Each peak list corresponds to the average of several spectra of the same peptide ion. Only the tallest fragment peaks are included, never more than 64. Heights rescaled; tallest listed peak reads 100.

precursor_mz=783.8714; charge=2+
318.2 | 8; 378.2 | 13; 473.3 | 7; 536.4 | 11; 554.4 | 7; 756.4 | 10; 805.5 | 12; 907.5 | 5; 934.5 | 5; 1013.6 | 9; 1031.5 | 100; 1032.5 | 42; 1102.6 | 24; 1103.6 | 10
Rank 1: FGM[Oxidation]LAPELVDSDEK (0.90)
Modifications: oxidation on M3; Monoisotopic mass: 1565.7283 Da; Explained intensity: 81%
Assignments:
- y7, 805.5
- y8, 934.5
- y9, 1031.5
- y10, 1102.6
- b5, 536.4
- y9-H2O, 1013.6
- y9 13C, 1032.5
- y10 13C, 1103.6

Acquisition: The sample was prepared from Zea mays. Ion dissociation was performed by HCD. Fragment tolerance: 0.5 m/z.